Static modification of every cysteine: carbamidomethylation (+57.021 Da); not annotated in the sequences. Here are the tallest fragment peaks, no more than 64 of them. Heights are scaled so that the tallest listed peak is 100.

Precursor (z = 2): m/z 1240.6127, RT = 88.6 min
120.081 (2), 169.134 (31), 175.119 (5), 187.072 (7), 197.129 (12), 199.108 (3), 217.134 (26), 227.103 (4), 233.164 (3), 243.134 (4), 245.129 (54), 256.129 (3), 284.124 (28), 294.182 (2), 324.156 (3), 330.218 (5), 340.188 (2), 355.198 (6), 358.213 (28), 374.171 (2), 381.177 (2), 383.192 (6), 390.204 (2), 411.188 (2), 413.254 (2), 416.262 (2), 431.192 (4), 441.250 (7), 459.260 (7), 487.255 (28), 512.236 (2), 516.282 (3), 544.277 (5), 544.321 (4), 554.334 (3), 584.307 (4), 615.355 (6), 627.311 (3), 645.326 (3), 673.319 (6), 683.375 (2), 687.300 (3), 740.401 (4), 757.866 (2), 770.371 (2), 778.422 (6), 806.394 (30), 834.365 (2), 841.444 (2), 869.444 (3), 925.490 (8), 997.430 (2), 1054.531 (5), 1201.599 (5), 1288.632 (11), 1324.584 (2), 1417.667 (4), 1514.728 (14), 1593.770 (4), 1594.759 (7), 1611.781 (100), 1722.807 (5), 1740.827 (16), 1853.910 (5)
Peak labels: 175.12 (y1), 416.26 (y3), 544.32 (y4), 615.36 (y5), 778.42 (y6), 925.49 (y7), 1054.53 (y8), 1201.60 (y9), 1288.63 (y10), 1417.67 (y11), 1514.73 (y12), 757.87 (y12++), 1611.78 (y13), 806.39 (y13++), 1740.83 (y14), 1853.91 (y15), 187.07 (b2), 284.12 (b3), 383.19 (b4), 627.31 (b6), 740.40 (b7), 869.44 (b8), 1593.77 (y13-H2O), 1594.76 (y13-NH3), 1722.81 (y14-H2O), 256.13 (a3), 355.20 (a4), 841.44 (a8), 169.13 (internal PV-CO), 197.13 (internal PV), 199.11 (internal EP-CO), 217.13 (internal PF-CO), 227.10 (internal EP), 243.13 (internal IE), 245.13 (internal PF), 294.18 (internal PVP), 324.16 (internal EPP), 340.19 (internal IEP), 358.21 (internal PFI), 390.20 (internal FIE), 411.19 (internal PPES), 441.25 (internal PVPF), 487.26 (internal PFIE), 554.33 (internal PVPFI), 584.31 (internal PFIEP), 683.38 (internal PVPFIE), 687.30 (internal PPESFE), 120.08 (imm. F)
Best match: GEPVPFIEPPESFEFYAQQLR
Confidence: 0.99
PTMs: none; Formula: C117H166N26O34; Theoretical neutral mass: 2479.2060 Da; Matched intensity: 91%; Cleavages seen: 17 of 20; From protein: Leucine-rich PPR motif-containing protein, mitochondrial (LRPPRC, P42704); Taxon: Homo sapiens; Residues whose order the peaks leave open: G1-E2, P5-F6, Q19-L20

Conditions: The sample under study is from Homo sapiens. The sample: clinical group: histologically normal; time: fetal; material: liver; extract: basic reversed-phase peptide fractionation; method: basic reversed-phase fractionation, LTQ Orbitrap Elite; fraction: 21. Fragmentation method: HCD.